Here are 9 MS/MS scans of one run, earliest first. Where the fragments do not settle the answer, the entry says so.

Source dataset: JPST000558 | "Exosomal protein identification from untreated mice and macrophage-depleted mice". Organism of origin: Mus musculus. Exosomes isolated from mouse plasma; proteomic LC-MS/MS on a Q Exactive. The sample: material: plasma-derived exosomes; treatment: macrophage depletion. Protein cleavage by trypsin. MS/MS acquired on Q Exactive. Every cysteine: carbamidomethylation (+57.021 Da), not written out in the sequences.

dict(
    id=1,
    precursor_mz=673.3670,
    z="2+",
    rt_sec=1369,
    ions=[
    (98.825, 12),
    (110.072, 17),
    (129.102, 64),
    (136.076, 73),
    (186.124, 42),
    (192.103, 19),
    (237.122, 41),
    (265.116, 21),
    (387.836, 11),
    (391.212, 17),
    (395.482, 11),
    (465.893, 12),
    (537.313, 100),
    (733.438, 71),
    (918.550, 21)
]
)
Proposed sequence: YTYGKPVPGHVK (90%)
Precursor mass error: +0.3 ppm | Matched intensity: 85% | Protein: Murinoglobulin-1 (Mug1, P28665) | Organism: Mus musculus | Residues the ladder does not order: Y1-T2, G4-K5, P6-V7, P8-K12
Interpreted peaks:
y5 537.313
y7 733.438
y9 918.550
b2 265.116
y1-18 129.102
a2 237.122
internal GK 186.124
imm(H) 110.072
imm(Y) 136.076

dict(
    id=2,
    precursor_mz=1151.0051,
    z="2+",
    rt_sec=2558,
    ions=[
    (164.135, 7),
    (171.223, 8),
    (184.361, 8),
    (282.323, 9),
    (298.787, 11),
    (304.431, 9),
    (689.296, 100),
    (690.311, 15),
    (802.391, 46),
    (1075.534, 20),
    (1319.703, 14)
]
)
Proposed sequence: AVQNSCGCYSVSSVLPGCAER (60%); none of these (40%)
Interpreted peaks:
y6 689.296
y7 802.391
y10 1075.534

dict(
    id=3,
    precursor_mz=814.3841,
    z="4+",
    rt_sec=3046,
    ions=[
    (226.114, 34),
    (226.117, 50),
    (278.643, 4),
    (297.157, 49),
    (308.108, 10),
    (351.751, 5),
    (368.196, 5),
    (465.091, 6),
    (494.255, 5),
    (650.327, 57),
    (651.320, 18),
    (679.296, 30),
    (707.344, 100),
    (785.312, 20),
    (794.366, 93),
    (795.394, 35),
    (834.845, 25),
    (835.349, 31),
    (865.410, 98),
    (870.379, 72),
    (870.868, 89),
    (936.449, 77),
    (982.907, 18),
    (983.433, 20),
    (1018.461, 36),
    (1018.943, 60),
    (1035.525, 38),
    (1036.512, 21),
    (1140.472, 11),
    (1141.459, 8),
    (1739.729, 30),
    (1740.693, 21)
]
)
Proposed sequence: FCQEFQHYPAM(ox)GGVAPQALAVAASGPGSSFR (90%)
Precursor mass error: -0.0 ppm | Matched intensity: 69% | Protein: Pregnancy zone protein (Pzp, Q61838) | Organism: Mus musculus | Residues the ladder does not order: F1-C2, Q3-Y8, P9-G13, P16-Q17, L19-A20, P26-R31
Interpreted peaks:
y6 650.327
y7 707.344
y8 794.366
y9 865.410
y10 936.449
y11 1035.525
b2 308.108
b8 1140.472
b13^2 785.312
b14^2 834.845
b15 1739.729
b15^2 870.379
b17^2 982.907
b18^2 1018.461
internal PQ 226.117
internal APQ 297.157
b14^2+i 835.349

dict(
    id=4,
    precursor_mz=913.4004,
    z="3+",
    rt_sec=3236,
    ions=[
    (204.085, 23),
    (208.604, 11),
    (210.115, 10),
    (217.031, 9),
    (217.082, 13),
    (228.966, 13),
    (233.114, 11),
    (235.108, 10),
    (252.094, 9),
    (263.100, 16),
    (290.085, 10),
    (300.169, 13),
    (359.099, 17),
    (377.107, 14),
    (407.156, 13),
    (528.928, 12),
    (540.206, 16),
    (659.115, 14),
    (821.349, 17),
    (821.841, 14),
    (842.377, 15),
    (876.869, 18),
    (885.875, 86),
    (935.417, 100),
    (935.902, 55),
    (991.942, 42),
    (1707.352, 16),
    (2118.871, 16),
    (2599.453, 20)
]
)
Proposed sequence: LWGYHDCTHKEDVEVICTDFDV (90%)
Precursor mass error: +0.2 ppm | Matched intensity: 56% | Protein: CD5 antigen-like (Cd5l, Q9QWK4) | Organism: Mus musculus | Residues the ladder does not order: L1-W2, G3-V13, C17-F20, D21-V22
Interpreted peaks:
y2 233.114
b2 300.169
b13^2 821.349
b14^2 885.875
b15^2 935.417
b16^2 991.942
b14-18^2 876.869
internal TD 217.082
internal DF-28 235.108
internal DF 263.100
internal DCT-18 359.099
internal DCT 377.107

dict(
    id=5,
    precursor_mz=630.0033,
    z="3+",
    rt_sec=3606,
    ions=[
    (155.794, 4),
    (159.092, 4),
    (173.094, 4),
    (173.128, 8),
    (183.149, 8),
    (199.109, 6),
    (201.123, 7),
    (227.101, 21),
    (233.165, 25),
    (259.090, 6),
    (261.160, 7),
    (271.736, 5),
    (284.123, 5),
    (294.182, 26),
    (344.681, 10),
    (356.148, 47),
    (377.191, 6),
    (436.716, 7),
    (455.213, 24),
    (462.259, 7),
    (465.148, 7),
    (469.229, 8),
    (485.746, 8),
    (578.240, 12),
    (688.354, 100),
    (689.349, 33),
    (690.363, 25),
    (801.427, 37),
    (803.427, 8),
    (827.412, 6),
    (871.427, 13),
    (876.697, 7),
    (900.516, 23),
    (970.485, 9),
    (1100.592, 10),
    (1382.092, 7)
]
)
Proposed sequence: LFDSDPITVVLPEEVSK (90%)
Precursor mass error: +0.2 ppm | Matched intensity: 61% | Protein: Clusterin (Clu, Q06890) | Organism: Mus musculus | Residues the ladder does not order: L1-F2, D3-D5, P6-V9, P12-E13, E14-K17
Interpreted peaks:
y4 462.259
y6 688.354
y6^2 344.681
y7 801.427
y8 900.516
b2 261.160
b5 578.240
b8-18 871.427
b9-18 970.485
a2 233.165
internal TV-28 173.128
internal TV 201.123
internal PEE 356.148
internal PEEV 455.213
internal LPEE 469.229

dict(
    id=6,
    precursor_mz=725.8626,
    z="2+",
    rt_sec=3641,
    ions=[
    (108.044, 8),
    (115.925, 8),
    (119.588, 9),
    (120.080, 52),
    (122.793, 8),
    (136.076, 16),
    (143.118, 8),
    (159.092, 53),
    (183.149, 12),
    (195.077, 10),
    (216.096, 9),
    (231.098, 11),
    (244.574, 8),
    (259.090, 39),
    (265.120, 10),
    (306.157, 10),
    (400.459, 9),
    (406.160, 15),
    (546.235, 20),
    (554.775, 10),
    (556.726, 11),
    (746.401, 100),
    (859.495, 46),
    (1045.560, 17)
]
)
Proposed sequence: EEFWLGLDNLSK (90%)
Precursor mass error: -2.3 ppm | Matched intensity: 67% | Protein: Tenascin (Tnc, Q80YX1) | Organism: Mus musculus | Residues the ladder does not order: G6-K12
Interpreted peaks:
y7 746.401
y8 859.495
y9 1045.560
b2 259.090
b3 406.160
a2 231.098
imm(F) 120.080
imm(W) 159.092

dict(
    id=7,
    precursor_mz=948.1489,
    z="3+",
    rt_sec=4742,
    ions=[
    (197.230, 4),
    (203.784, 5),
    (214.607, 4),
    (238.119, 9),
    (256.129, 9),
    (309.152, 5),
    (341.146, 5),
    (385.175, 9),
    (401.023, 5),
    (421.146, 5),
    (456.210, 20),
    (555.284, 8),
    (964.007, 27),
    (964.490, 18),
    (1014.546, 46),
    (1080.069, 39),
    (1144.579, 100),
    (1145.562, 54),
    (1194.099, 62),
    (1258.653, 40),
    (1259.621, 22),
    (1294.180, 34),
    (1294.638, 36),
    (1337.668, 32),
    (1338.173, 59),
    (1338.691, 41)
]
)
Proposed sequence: APSAEVEMTAYVLLAYLTSESSRPTR (90%)
Precursor mass error: +1.1 ppm | Matched intensity: 71% | Protein: Pregnancy zone protein (Pzp, Q61838) | Organism: Mus musculus | Residues the ladder does not order: A1-P2, A10-R26
Interpreted peaks:
y17^2 964.007
y18^2 1014.546
y19^2 1080.069
y20^2 1144.579
y21^2 1194.099
y22^2 1258.653
y23^2 1294.180
y24^2 1337.668
b3 256.129
b5 456.210
b6 555.284
b3-18 238.119
b4-18 309.152
internal PSAE 385.175
y24^2+i 1338.173

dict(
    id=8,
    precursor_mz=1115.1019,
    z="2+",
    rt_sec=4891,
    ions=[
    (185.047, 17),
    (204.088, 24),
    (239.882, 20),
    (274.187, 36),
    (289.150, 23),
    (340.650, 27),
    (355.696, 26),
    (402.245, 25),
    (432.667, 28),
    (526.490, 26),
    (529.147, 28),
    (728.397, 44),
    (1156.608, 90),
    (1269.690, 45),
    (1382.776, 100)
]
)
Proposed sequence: LSLGDDFVLLSLEVPLEDVR (90%)
Precursor mass error: -2.1 ppm | Matched intensity: 48% | Protein: Class III H2-Slp sex-limited protein gene, exons 1, 2 and 3 (V9GZK7) | Organism: Mus musculus | Residues the ladder does not order: L1-V8, S11-D18, V19-R20
Interpreted peaks:
y2 274.187
y10 1156.608
y11 1269.690
y12 1382.776

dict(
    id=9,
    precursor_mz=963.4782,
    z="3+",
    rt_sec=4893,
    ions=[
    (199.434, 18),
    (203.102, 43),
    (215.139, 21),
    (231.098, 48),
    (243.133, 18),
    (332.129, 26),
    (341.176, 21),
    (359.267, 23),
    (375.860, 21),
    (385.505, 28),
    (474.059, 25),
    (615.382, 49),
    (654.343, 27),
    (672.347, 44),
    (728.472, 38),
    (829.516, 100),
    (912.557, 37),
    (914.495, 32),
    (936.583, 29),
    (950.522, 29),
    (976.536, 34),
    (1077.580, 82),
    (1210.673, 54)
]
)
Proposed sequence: TELTNIELLDDFDEYTM(ox)TIQQVIK (90%)
Precursor mass error: +2.7 ppm | Matched intensity: 70% | Protein: Complement C3 (C3, P01027) | Organism: Mus musculus | Residues the ladder does not order: T1-E2, L3-I6, E7-L8, L9-Y15, V22-K24
Interpreted peaks:
y3 359.267
y5 615.382
y6 728.472
y7 829.516
y8 976.536
y9 1077.580
b2 231.098
b6 672.347
b8 914.495
y8-64 912.557
b6-18 654.343
a2 203.102
internal LT 215.139
internal EL 243.133